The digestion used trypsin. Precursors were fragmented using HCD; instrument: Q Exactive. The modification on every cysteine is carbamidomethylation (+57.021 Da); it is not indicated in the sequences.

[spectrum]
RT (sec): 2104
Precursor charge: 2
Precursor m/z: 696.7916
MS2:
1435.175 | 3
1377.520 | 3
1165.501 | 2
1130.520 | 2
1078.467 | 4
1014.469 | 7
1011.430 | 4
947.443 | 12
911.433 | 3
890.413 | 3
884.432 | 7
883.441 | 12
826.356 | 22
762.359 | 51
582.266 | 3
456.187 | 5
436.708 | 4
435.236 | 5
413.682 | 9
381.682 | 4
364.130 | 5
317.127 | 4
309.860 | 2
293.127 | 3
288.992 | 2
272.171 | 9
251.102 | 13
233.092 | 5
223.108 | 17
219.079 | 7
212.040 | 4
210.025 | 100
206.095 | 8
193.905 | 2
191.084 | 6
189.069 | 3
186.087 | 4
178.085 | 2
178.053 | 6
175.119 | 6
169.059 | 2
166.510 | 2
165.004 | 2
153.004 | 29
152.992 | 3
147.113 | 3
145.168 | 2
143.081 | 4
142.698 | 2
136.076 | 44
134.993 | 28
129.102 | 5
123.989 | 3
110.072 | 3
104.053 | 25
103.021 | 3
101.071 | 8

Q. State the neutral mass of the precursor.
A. The value is 1391.569 Da, the product of (m/z − 1.00728) and 2.

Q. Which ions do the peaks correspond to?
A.
175.12: y1 +R
272.17: y2 +P
435.24: y3 +Y
582.27: y4 +M[+15.9949]
826.36: y6 +PM[+15.9949]
413.68: y6++
1011.43: y8 +GQ
251.10: b2 +YS
762.36: y6-CH4SO
381.68: y6-CH4SO++
890.41: y7-CH4SO
947.44: y8-CH4SO
1165.50: y10-CH4SO
233.09: b2-H2O
364.13: b3-H2O
223.11: a2
317.13: MGQ internal
101.07: imm(Q)
104.05: imm(M)
136.08: imm(Y)

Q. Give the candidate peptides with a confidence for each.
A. YSMGQPM[+15.9949]M[+15.9949]YPR (confidence 0.99)

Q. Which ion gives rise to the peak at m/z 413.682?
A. At m/z 413.682: y6++, corresponding to the last 6 residues (PMMYPR), charge 2+.

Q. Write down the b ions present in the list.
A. b2.